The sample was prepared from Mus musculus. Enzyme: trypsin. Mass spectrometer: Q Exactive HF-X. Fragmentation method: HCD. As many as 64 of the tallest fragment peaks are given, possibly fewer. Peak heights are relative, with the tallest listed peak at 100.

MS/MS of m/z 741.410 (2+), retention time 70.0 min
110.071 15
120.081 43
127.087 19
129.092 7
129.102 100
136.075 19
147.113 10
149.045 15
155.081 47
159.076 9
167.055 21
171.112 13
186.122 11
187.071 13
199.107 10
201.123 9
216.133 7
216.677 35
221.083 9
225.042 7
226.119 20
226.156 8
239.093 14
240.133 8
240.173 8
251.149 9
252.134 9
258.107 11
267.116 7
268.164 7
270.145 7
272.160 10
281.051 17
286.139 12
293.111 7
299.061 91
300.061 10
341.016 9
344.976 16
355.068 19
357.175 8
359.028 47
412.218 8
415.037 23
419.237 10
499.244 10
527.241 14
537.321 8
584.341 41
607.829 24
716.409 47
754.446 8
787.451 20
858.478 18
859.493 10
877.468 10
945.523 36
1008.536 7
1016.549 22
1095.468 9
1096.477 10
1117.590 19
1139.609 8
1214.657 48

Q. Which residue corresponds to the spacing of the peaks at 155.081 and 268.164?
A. For a gap of 113.083, the match is leucine or isoleucine (L/I), with residue mass 113.084.

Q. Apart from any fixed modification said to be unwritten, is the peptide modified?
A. Modifications to report: none.

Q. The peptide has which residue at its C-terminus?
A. Arginine, symbol R.

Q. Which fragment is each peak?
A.
1214.657  y12
155.081  b2
716.409  y6
120.081  F immonium
945.523  y9
607.829  y12^2
1016.549  y10
787.451  y7
127.087  a2
1117.590  y11
858.478  y8
419.237  y3
252.134  internal PTA-H2O
240.133  internal AAP
240.173  a3
357.175  internal PTAS
270.145  internal PTA
268.164  b3

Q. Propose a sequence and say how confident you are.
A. GPLPTASAAPSLPFR
Certainty: 0.99

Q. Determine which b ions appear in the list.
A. b2 and b3.

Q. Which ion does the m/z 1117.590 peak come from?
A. The ion y11 accounts for m/z 1117.590: the last 11 residues (TASAAPSLPFR), charge 1+.

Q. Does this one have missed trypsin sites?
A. No site was missed.